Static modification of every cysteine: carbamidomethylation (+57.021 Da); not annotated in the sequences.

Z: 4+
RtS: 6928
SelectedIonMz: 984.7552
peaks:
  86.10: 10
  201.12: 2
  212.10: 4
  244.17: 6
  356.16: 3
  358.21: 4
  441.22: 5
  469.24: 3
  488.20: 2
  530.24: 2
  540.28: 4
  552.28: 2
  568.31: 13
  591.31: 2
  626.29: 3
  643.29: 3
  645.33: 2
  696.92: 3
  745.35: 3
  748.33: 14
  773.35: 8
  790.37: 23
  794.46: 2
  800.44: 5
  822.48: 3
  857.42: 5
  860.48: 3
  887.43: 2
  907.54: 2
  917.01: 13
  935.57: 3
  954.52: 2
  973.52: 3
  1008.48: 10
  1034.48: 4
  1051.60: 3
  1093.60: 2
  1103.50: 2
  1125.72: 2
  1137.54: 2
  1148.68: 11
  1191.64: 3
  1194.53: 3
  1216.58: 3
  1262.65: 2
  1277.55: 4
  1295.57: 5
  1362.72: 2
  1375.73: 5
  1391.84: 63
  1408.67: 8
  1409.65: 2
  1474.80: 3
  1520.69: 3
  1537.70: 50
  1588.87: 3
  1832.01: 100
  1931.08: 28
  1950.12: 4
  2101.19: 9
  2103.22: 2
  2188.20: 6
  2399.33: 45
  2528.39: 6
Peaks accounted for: 86.10 Imm-L/I, 212.10 int(PN), 244.17 y2, 358.21 y3, 469.24 int(PNSGI), 568.31 int(PNSGIV), 626.29 b7-NH3, 643.29 b7, 748.33 int(PFCTIE), 773.35 b8-NH3, 790.37 b8, 800.44 y23+++, 887.43 b9, 1034.48 b10, 1191.64 y23-NH3++, 1194.53 b11, 1277.55 b12-H2O, 1295.57 b12, 1362.72 y26-H2O++, 1391.84 y13, 1408.67 b13, 1520.69 b14-NH3, 1537.70 b14, 1832.01 y17, 1931.08 y18, 2101.19 y20, 2188.20 y21, 2399.33 y23, 2528.39 y24
Putative IDs:
1. SGIAAENFPFCTIEPNSGIVPMPDPRLEALAAIVNPK (strong, 90%)
Calculated mass: 3934.9961 Da | Precursor error: -1.1 ppm | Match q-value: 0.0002 | Neutral mass: 3934.992 Da | Residues whose order the peaks leave open: S1-N7, P15-N16, G18-I19, P21-D24, P25-V34, P36-K37

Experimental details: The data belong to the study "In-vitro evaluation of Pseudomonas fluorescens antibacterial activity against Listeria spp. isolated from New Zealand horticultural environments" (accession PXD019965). Species sampled: Pseudomonas fluorescens. Recorded for this sample: material: cells; medium: BHI broth; time: 24 h growth; extract: whole-cell lysate, tryptic digest. enzyme=trypsin. Spectra from TripleTOF 6600.